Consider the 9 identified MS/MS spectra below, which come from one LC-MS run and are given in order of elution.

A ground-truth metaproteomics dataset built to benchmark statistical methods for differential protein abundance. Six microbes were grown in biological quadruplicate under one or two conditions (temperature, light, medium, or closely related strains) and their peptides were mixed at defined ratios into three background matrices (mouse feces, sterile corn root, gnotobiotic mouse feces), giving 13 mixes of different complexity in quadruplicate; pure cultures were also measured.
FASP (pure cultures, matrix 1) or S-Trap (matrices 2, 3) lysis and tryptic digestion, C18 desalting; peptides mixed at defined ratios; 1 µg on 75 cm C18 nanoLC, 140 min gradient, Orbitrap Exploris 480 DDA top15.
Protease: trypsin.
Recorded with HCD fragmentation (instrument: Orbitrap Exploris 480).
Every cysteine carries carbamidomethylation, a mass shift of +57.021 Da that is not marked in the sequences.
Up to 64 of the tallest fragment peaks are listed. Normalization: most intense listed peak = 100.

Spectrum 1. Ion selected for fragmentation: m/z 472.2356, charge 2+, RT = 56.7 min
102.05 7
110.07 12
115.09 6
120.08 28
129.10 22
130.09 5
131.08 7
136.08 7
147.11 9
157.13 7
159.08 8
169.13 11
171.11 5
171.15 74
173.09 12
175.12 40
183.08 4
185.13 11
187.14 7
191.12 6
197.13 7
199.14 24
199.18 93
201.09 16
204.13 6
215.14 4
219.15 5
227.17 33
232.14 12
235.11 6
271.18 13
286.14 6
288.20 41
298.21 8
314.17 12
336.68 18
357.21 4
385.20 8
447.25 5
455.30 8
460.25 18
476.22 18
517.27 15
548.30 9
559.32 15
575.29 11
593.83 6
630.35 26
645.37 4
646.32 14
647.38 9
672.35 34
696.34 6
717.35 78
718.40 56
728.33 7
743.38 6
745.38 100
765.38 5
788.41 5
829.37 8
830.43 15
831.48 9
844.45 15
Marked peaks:
175.12 → y1 +R
476.22 → y3 +WD
575.29 → y4 +V
672.35 → y5 +P
336.68 → y5^2
743.38 → y6 +A
201.09 → b2 +EA
183.08 → b2-18
102.05 → a1
173.09 → a2
Suggested sequence: EAAPVWDR
Posterior probability: 90%
Chemical formula: C42H62N12O13; Precursor mass error: +0.8 ppm
Probable co-eluting peptide: VVDAVGDIR/2 at m/z 472.26, with b2 199.14, y2 288.20, b3 314.17, b4 385.20, y4 460.25, y5 559.32, y6 630.35, y7 745.38, y8 844.45

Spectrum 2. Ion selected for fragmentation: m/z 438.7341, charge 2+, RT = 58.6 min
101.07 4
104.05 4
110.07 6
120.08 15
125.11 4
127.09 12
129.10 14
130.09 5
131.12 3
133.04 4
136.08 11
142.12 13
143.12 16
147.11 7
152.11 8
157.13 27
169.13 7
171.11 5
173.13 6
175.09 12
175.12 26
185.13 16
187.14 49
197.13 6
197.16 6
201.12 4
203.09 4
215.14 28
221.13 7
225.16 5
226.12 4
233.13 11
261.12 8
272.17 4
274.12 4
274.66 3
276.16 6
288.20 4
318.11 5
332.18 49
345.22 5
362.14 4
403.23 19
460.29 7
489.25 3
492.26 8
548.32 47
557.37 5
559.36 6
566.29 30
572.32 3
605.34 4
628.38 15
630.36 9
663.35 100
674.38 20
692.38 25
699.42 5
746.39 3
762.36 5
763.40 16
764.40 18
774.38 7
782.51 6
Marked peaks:
175.12 → y1 +R
460.29 → y4 +TLA
559.36 → y5 +V
674.38 → y6 +D
203.09 → b2 +AM
318.11 → b3 +D
175.09 → a2
104.05 → immonium M
Suggested sequence: AMDVTLAR
Posterior probability: 90%
Chemical formula: C36H65N11O12S; Precursor mass error: +0.2 ppm

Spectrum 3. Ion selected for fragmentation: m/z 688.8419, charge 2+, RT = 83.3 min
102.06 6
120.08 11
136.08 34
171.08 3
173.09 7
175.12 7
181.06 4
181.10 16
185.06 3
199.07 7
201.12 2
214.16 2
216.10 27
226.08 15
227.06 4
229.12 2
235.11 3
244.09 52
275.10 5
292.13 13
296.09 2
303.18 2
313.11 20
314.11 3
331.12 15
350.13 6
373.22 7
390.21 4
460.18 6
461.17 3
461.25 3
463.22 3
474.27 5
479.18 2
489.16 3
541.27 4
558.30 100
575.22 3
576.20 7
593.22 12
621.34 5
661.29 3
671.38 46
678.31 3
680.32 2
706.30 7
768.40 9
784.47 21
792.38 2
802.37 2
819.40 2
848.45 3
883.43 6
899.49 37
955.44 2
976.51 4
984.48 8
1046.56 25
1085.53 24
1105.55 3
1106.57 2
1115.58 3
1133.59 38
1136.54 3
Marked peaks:
175.12 → y1 +R
303.18 → y2 +Q
390.21 → y3 +S
461.25 → y4 +A
558.30 → y5 +P
671.38 → y6 +L
784.47 → y7 +I
899.49 → y8 +D
1046.56 → y9 +F
1133.59 → y10 +S
244.09 → b2 +NE
331.12 → b3 +S
593.22 → b5 +FD
706.30 → b6 +I
541.27 → y5-17
1115.58 → y10-18
226.08 → b2-18
227.06 → b2-17
313.11 → b3-18
460.18 → b4-18
461.17 → b4-17
575.22 → b5-18
576.20 → b5-17
802.37 → b7-17
216.10 → a2
678.31 → a6
680.32 → parent-17^2
201.12 → int DI-28
229.12 → int DI
235.11 → int SF
350.13 → int SFD
463.22 → int SFDI
479.18 → int ESFD
102.06 → immonium E
120.08 → immonium F
Suggested sequence: NESFDILPASQR
Posterior probability: 99%
Chemical formula: C59H93N17O21; Precursor mass error: -2.9 ppm
Probable co-eluting peptide: YQTTDFFTPTR/2 at m/z 688.83, with b2 292.13, y3 373.22, y4 474.27, y5 621.34, y6 768.40, y7 883.43, y8 984.48, y9 1085.53

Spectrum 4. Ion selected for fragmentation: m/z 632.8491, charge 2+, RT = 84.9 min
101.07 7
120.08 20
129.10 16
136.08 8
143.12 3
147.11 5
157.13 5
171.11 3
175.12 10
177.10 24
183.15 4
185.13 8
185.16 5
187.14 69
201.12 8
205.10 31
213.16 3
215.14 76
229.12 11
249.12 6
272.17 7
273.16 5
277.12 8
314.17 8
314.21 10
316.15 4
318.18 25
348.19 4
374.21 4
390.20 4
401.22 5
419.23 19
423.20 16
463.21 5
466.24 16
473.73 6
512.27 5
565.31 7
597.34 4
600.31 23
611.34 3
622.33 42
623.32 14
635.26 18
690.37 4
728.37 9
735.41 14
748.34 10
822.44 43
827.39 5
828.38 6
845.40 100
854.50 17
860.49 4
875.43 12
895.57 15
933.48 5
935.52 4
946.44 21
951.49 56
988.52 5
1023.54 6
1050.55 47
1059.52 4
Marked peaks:
175.12 → y1 +R
466.24 → y4 +GAY
565.31 → y5 +V
622.33 → y6 +G
735.41 → y7 +L
822.44 → y8 +S
951.49 → y9 +E
1050.55 → y10 +V
215.14 → b2 +TL
314.21 → b3 +V
933.48 → y9-18
512.27 → b5-18
187.14 → a2
143.12 → int LG-28
171.11 → int LG
185.16 → int LV-28
201.12 → int SL
213.16 → int LV
229.12 → int VE
316.15 → int VES
136.08 → immonium Y
Suggested sequence: TLVESLGVGAYR
Posterior probability: 99%
Chemical formula: C56H93N15O18; Precursor mass error: +1.1 ppm
Probable co-eluting peptide: GFLTPLGDDNSK/2 at m/z 632.31, with y1 147.11, b2 205.10, b3 318.18, y3 348.19, b4 419.23, y4 463.21, y6 635.26, y7 748.34, y8 845.40, y9 946.44, y10 1059.52

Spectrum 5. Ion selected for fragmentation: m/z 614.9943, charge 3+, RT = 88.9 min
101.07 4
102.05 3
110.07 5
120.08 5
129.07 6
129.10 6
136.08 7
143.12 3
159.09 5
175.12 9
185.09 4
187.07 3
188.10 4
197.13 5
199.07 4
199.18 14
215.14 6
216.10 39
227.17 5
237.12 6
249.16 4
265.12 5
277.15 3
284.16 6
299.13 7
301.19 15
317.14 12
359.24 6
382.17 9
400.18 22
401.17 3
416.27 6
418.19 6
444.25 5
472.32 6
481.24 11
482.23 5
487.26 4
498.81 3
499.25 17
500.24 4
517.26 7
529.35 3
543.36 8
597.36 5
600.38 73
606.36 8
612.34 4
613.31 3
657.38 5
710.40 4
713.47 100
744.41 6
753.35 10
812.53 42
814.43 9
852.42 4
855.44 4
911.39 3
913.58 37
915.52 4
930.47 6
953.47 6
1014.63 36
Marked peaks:
301.19 → y3 +PGK
487.26 → y4 +W
657.38 → y6 +GL
744.41 → y7 +S
930.47 → y9 +DA
814.43 → b8
129.10 → y1-18
284.16 → y3-17
613.31 → b13-18^2
143.12 → a2
159.09 → immonium W
Suggested sequence: VAKDTIADVDASGLWPGK
Posterior probability: 90%
Chemical formula: C82H131N21O27; Precursor mass error: +4.7 ppm
Probable co-eluting peptide: TNTTVIGALALR/2 at m/z 615.36, with y1 175.12, b2 216.10, b3 317.14, y3 359.24, b4 418.19, y4 472.32, b5 517.26, y5 543.36, y6 600.38, y7 713.47, y8 812.53, y9 913.58, y10 1014.63

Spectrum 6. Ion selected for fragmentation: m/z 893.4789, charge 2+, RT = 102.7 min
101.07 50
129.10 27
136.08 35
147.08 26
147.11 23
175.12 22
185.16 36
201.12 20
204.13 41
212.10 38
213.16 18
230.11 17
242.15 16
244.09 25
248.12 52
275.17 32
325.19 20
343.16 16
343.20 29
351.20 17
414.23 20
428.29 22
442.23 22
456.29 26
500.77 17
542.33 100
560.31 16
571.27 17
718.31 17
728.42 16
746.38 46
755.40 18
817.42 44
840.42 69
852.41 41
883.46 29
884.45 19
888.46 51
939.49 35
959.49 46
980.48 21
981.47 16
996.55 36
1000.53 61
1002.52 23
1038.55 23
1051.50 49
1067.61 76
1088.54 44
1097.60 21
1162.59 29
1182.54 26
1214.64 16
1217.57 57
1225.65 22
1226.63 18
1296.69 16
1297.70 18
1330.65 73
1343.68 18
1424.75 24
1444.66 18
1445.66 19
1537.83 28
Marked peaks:
175.12 → y1 +R
560.31 → y5
746.38 → y7 +GE
817.42 → y8 +A
888.46 → y9 +A
959.49 → y10 +A
1088.54 → y11 +E
1217.57 → y12 +E
1330.65 → y13 +L
456.29 → b5
1097.60 → b12
1226.63 → b13 +E
325.19 → b4-18
428.29 → a5
244.09 → int GEG
343.16 → int EAAA
Suggested sequence: ALTGILEEAAAGEGNITR
Posterior probability: 90%
Chemical formula: C75H128N22O28; Precursor mass error: +9.2 ppm
Probable co-eluting peptide: RLDADLAQITQAQITQ/2 at m/z 892.97, with y1 147.08, y2 248.12, b7 755.40, b8 883.46, b9 996.55, b11 1225.65, b12 1296.69, b13 1424.75, b14 1537.83

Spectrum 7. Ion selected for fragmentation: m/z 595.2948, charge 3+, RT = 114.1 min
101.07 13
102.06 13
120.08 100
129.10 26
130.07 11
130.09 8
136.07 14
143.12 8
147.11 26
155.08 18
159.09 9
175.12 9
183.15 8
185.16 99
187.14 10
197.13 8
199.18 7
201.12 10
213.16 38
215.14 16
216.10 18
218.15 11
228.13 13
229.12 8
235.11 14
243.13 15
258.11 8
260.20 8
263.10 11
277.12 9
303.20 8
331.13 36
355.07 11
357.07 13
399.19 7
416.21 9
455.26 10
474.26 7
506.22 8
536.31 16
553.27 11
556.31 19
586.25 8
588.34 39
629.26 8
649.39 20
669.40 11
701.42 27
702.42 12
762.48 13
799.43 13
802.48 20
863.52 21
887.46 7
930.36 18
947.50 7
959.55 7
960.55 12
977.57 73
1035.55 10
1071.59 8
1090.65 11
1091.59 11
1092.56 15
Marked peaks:
147.11 → y1 +K
218.15 → y2 +A
588.34 → y6
701.42 → y7 +L
802.48 → y8 +T
263.10 → b2 +FD
129.10 → y1-18
130.09 → y1-17
201.12 → y2-17
235.11 → a2
258.11 → int GEA
331.13 → int ESN
416.21 → int SNLT
102.06 → immonium E
120.08 → immonium F
Suggested sequence: FDFEESNLTLGEAIAK
Posterior probability: 90%
Chemical formula: C80H122N18O28; Precursor mass error: -2.8 ppm
Probable co-eluting peptide: VLNTLLFELK/2 at m/z 595.36, with b2 213.16, y2 260.20, y4 536.31, y5 649.39, y6 762.48, y7 863.52, y8 977.57, y9 1090.65

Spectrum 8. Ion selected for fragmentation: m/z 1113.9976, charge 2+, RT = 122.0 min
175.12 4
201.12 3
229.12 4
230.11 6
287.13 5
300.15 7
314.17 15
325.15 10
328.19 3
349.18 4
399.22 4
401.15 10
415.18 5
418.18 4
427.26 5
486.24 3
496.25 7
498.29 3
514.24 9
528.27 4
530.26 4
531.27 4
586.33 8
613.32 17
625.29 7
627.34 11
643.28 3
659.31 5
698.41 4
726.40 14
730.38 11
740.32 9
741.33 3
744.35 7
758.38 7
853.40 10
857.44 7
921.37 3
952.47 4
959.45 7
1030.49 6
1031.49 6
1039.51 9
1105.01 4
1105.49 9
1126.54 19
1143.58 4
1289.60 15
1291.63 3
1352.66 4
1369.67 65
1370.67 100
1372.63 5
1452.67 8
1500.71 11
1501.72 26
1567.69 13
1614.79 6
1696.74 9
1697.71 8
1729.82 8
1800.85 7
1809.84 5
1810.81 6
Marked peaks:
175.12 → y1 +R
349.18 → y3 +SS
496.25 → y4 +F
625.29 → y5 +E
740.32 → y6 +D
853.40 → y7 +L
952.47 → y8 +V
1039.51 → y9 +S
1126.54 → y10 +S
1289.60 → y11 +Y
1452.67 → y12 +Y
1567.69 → y13 +D
1696.74 → y14 +E
1809.84 → y15 +L
230.11 → b2 +QT
287.13 → b3 +G
418.18 → b4 +M
531.27 → b5 +L
401.15 → b4-17
514.24 → b5-17
643.28 → b6-17
921.37 → b8-17
1105.01 → parent-18^2
1105.49 → parent-17^2
328.19 → int VLD
Suggested sequence: QTGMLEDYYSSVLDEFSSR
Posterior probability: 99%
Chemical formula: C96H143N23O36S; Precursor mass error: +0.9 ppm
Probable co-eluting peptide: VVDIADLMPELANDGSPNSLR/2 at m/z 1113.56, with b3 314.17, b4 427.26, b5 498.29, y5 586.33, b6 613.32, b7 726.40, y7 730.38, b8 857.44, y9 959.45, y10 1030.49, y11 1143.58, y13 1369.67, y14 1500.71

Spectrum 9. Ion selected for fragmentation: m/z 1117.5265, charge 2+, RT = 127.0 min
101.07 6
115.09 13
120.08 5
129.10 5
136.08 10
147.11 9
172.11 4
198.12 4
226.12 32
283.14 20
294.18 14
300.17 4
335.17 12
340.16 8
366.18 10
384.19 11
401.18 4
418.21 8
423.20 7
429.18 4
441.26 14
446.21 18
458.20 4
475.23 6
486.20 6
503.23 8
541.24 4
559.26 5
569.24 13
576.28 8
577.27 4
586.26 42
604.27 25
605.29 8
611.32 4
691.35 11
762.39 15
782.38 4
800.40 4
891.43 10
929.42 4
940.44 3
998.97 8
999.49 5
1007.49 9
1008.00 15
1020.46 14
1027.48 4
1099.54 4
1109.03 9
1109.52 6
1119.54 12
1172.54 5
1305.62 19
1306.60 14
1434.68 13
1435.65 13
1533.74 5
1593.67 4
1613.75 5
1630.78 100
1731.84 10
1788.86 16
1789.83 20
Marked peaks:
147.11 → y1 +K
294.18 → y2 +F
441.26 → y3 +F
691.35 → y5 +SY
762.39 → y6 +A
891.43 → y7 +E
1020.46 → y8 +E
1119.54 → y9 +V
1305.62 → y10 +W
1434.68 → y11 +E
1533.74 → y12 +V
1630.78 → y13 +P
1731.84 → y14 +T
1788.86 → y15 +G
1007.49 → y17^2 +PQ
446.21 → b4
503.23 → b5 +G
604.27 → b6 +T
800.40 → b8 +PV
129.10 → y1-18
1613.75 → y13-17
998.97 → y17-17^2
1027.48 → y18-17^2
429.18 → b4-17
486.20 → b5-17
586.26 → b6-18
782.38 → b8-18
418.21 → a4
475.23 → a5
576.28 → a6
198.12 → int PQ-28
226.12 → int PQ
283.14 → int GPQ
340.16 → int GPQG
384.19 → int PQGT
611.32 → int PVEWV
101.07 → immonium Q
120.08 → immonium F
136.08 → immonium Y
1008.00 → y17^2+i
Suggested sequence: YGPQGTPVEWVEEASYFFK
Posterior probability: 99%
Chemical formula: C107H144N22O31; Precursor mass error: +0.7 ppm